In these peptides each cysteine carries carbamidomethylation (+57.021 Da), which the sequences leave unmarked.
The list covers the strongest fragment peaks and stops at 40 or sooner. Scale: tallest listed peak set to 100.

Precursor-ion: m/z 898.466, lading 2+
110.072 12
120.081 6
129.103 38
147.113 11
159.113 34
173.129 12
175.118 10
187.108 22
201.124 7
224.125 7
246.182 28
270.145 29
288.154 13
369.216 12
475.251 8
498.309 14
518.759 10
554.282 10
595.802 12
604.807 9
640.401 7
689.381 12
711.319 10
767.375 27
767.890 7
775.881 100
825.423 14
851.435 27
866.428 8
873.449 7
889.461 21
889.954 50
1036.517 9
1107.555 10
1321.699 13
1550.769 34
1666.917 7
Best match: RDLLSHENAATLNDVK
Reliability: 0.99
Mods: none
Chemical formula: C75H126N24O27
Theoretical neutral mass: 1794.9224 Da
Bonds covered: 8 of 15
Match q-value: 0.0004
Source protein: Calcium uniporter protein, mitochondrial (MCU, Q8NE86)
Protein positions: 165-180
Species: Homo sapiens
What each peak is: 147.113 [y1]; 246.182 [y2]; 475.251 [y4]; 689.381 [y6]; 498.309 [b4]; 851.435 [b7]; 1036.517 [b9]; 518.759 [b9²⁺]; 1107.555 [b10]; 554.282 [b10²⁺]; 604.807 [b11²⁺]; 1321.699 [b12]; 1550.769 [b14]; 775.881 [b14²⁺]; 825.423 [b15²⁺]; 129.103 [y1-H2O]; 595.802 [b11-H2O²⁺]; 767.375 [b14-NH3²⁺]; 889.461 [parent-H2O²⁺]; 889.954 [parent-NH3²⁺]; 173.129 [internal LS-CO]; 201.124 [internal LS]; 110.072 [Imm-H]

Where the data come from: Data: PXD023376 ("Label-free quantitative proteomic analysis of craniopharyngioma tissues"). Organism(s): Homo sapiens. Conditions of this sample: material: tumor tissue; clinical group: adamantinomatous craniopharyngioma. The peptides come from proteins digested with trypsin. Mass spectrometer: Q Exactive Plus. Fragmentation method: HCD.